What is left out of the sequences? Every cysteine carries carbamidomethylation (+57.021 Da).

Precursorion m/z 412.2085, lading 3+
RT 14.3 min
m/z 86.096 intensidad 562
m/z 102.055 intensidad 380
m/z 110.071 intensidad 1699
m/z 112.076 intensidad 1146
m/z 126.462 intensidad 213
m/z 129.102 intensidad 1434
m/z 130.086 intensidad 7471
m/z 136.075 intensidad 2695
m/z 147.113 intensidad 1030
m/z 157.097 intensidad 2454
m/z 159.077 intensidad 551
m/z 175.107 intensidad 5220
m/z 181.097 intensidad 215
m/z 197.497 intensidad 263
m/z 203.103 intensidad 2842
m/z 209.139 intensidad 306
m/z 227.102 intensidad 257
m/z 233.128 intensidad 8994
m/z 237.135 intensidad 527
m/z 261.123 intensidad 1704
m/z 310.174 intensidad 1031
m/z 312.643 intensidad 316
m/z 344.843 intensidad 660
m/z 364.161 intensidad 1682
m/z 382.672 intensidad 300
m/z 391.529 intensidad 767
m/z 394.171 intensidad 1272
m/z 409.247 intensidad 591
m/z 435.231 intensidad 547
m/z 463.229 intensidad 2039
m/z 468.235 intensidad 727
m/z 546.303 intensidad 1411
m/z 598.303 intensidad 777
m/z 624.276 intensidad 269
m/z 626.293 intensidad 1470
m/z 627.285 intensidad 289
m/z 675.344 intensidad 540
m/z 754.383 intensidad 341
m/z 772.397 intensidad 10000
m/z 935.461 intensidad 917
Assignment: TTPYPEHVYK
Conf.: 0.99
Mods: none
Theoretical neutral mass: 1233.6030 Da
Precursor mass error: +0.6 ppm
Intensity explained: 85%
From protein: HRDC domain-containing protein (SMACR_03697, A0A8S9A045)
Position in protein: 204-213
Taxon: Sordaria macrospora
Precursor neutral mass: 1233.604 Da
Order not shown by the fragments: none
Fragment annotation: y6 (772.397) | internal PY-CO (233.128) | y1-NH3 (130.086) | a2 (175.107) | b2 (203.103) | imm. Y (136.075) | b8++ (463.229) | internal PY (261.123) | imm. H (110.071) | internal PEH (364.161) | internal PEHVY (626.293) | y1-H2O (129.102) | y4 (546.303) | y2 (310.174) | y1 (147.113) | y7 (935.461) | y7++ (468.235) | y8+++ (344.843) | y3 (409.247) | y5 (675.344) | internal HV (237.135) | imm. E (102.055) | y6-H2O (754.383) | internal HV-CO (209.139) | internal PYPEH (624.276) | internal PE (227.102)

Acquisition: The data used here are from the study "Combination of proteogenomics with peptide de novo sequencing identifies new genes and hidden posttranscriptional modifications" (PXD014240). Sample from Sordaria macrospora. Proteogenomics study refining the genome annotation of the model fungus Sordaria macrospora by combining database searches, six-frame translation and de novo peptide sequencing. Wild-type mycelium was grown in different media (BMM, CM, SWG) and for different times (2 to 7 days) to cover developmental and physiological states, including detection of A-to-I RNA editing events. Conditions of this sample: strain: R19027 (wild type); genotype: wild type; genome: PRJNA391581; material: mycelium; time: 7 days; medium: BMM liquid medium; method: trypsin digestion, pH 8. Enzymatic digestion was performed using trypsin.